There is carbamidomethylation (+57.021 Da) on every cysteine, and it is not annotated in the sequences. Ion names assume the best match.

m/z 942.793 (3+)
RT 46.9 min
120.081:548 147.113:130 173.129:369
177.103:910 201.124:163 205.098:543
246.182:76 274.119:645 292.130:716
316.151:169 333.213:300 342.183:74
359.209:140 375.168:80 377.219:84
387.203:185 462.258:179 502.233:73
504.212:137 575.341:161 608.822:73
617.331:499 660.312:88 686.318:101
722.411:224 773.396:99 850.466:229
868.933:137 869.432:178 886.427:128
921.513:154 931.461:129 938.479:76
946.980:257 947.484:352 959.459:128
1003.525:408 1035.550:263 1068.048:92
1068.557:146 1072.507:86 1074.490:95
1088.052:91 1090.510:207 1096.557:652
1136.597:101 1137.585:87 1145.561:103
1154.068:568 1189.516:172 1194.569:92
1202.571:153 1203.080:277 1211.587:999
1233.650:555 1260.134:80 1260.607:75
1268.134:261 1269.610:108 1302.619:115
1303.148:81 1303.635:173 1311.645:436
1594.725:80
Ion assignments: y1 at 147.11; y2 at 246.18; y3 at 333.21; y4 at 462.26; y5 at 575.34; y6 at 722.41; y7 at 850.47; y8 at 921.51; y9 at 1035.55; y10 at 1136.60; y11 at 1233.65; y11++ at 617.33; y15++ at 868.93; y16++ at 946.98; y17++ at 1003.53; y18++ at 1068.05; y19++ at 1096.56; y20++ at 1154.07; y21++ at 1211.59; y22++ at 1268.13; y23++ at 1311.65; b2 at 205.10; b3 at 292.13; b10 at 1090.51; y11-NH3++ at 608.82; y16-NH3++ at 938.48; y19-NH3++ at 1088.05; y20-NH3++ at 1145.56; y21-H2O++ at 1202.57; y21-NH3++ at 1203.08; b3-H2O at 274.12; b4-H2O at 387.20; b5-H2O at 502.23; b10-H2O at 1072.51; a2 at 177.10; SL-CO internal at 173.13; SL internal at 201.12; SLD internal at 316.15; PYN internal at 375.17; PYNE internal at 504.21; immonium F at 120.08; y15++ isotope at 869.43; y16++ isotope at 947.48; y18++ isotope at 1068.56
ID: GFSLDDGELRPYNEPTNAQFLESVK
Reliability: confident
Calculated mass: 2825.3508 Da
Cleavages seen: 20 of 24
From protein: UBX domain-containing protein 2B (UBXN2B, Q14CS0)
Taxon: Homo sapiens
Observed mass: 2825.357 Da

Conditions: The analysed material came from Homo sapiens. Fragmentation was carried out by HCD.